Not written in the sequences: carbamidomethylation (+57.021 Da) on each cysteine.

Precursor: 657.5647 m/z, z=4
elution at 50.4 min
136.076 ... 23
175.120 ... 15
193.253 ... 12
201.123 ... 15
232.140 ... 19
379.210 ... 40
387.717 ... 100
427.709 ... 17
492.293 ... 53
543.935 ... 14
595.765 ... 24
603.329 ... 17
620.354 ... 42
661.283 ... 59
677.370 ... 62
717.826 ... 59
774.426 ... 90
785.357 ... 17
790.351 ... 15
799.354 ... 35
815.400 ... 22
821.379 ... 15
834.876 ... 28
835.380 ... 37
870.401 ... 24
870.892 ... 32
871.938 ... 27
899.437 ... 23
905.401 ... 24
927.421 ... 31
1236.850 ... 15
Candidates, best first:
#1 LGPGWSHSCHAMLYAANPGQLFGR, 99%
Calculated mass: 2626.2322 Da; Intensity explained: 77%; Cleavages seen: 13 of 23; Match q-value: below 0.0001; Organism: Homo sapiens; Residues the ladder does not order: L1-A11
Fragment matches: 387.717 y7^2+; 774.426 y7; 677.370 y6; 717.826 b13^2+; 661.283 b12^2+; 492.293 y4; 620.354 y5; 379.210 y3; 835.380 b15^2+ 13C; 799.354 b14^2+; 927.421 b17^2+; 834.876 b15^2+; 870.401 b16^2+; 595.765 b11^2+; 136.076 imm Y; 232.140 y2; 603.329 y5-17; 175.120 y1; 790.351 b14-18^2+

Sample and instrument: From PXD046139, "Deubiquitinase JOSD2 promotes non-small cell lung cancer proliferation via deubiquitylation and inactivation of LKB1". The sample was sourced from Homo sapiens. The study asks how the deubiquitinase JOSD2 promotes non-small cell lung cancer growth, and it identifies LKB1 as a substrate whose kinase activity JOSD2 suppresses. Experimental condition: material: cell lysate affinity pull-down. Enzymatic digestion was performed using trypsin. Instrument used: Q Exactive Plus. Fragmentation used: HCD.